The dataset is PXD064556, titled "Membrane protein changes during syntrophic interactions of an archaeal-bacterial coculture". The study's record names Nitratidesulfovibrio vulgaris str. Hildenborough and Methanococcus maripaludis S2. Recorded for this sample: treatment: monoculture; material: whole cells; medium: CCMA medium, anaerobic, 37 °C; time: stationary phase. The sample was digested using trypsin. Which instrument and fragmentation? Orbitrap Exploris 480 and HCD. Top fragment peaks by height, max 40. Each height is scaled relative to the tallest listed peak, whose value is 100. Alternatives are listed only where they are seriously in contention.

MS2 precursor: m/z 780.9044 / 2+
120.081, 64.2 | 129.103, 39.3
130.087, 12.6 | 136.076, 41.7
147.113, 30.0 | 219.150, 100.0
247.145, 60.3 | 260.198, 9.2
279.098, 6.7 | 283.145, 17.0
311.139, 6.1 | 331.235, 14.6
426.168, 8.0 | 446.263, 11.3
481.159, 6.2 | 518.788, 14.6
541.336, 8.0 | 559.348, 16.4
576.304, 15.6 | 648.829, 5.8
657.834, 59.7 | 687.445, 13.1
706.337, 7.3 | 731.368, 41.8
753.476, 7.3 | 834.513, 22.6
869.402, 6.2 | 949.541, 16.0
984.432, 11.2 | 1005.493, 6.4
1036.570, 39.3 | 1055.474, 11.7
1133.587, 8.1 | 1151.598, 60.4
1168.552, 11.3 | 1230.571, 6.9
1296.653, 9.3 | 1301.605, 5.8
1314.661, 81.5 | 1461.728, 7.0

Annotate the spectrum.
* 147.113 = y1
* 260.198 = y2
* 331.235 = y3
* 446.263 = y4
* 559.348 = y5
* 687.445 = y6
* 834.513 = y7
* 949.541 = y8
* 1036.570 = y9
* 518.788 = y9(2+)
* 1151.598 = y10
* 576.304 = y10(2+)
* 1314.661 = y11
* 657.834 = y11(2+)
* 1461.728 = y12
* 731.368 = y12(2+)
* 247.145 = b2
* 1230.571 = b10
* 1301.605 = b11
* 129.103 = y1-H2O
* 130.087 = y1-NH3
* 541.336 = y5-H2O
* 1133.587 = y10-H2O
* 1296.653 = y11-H2O
* 648.829 = y11-H2O(2+)
* 219.150 = a2
* 279.098 = internal-YD
* 283.145 = internal-FY-CO
* 311.139 = internal-FY
* 426.168 = internal-FYD
* 481.159 = internal-YDSD
* 120.081 = F immonium
* 136.076 = Y immonium

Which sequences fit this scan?
VFYDSDFKLDALK (near certain, 99%)